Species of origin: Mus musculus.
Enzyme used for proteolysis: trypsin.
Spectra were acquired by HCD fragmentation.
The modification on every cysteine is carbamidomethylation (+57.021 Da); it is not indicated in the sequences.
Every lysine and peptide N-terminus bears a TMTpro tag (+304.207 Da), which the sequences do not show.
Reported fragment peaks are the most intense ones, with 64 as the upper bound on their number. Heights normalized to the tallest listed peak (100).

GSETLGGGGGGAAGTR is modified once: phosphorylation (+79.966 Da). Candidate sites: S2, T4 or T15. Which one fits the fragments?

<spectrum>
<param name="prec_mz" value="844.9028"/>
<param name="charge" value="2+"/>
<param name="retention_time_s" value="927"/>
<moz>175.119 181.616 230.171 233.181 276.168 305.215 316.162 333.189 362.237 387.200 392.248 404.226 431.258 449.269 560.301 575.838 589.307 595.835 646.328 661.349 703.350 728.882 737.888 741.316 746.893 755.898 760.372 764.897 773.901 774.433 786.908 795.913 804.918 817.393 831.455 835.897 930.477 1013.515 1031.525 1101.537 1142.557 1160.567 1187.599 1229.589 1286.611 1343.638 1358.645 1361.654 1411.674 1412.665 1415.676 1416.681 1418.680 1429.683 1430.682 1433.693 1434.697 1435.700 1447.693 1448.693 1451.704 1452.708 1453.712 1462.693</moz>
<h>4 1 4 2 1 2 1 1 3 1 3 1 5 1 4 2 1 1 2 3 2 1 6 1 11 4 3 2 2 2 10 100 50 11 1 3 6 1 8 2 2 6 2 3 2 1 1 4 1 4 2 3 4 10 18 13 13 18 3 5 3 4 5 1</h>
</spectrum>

Site assignment: S2 (GS(ph)ETLGGGGGGAAGTR). ion(s): y13 at 1031.525 and y14 at 1160.567 | fits: S2 | does not fit: T4. The signal assigned to y11 at 817.393, y12 at 930.477 and y13 at 1031.525 is compatible with S2 and not with T15.

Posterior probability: 99%
Ions assigned: 795.913 -> precursor-H3PO4^2; 817.393 -> y11; 1031.525 -> y13; 930.477 -> y12; 1160.567 -> y14; 431.258 -> b2-H3PO4; 175.119 -> y1; 560.301 -> b3-H3PO4; 362.237 -> b1; 835.897 -> precursor-H2O^2; 760.372 -> y10; 661.349 -> b4-H3PO4; 1229.589 -> y15-H3PO4; 774.433 -> b5-H3PO4; 703.350 -> y9; 1142.557 -> y14-H2O; 305.215 -> whole tag; 646.328 -> y8; 1187.599 -> b12-H3PO4; 404.226 -> y4; 333.189 -> y3; 831.455 -> b6-H3PO4; 316.162 -> y3-NH3; 741.316 -> b4-H2O; 589.307 -> y7; 276.168 -> y2; 1013.515 -> y13-H2O; 387.200 -> y4-NH3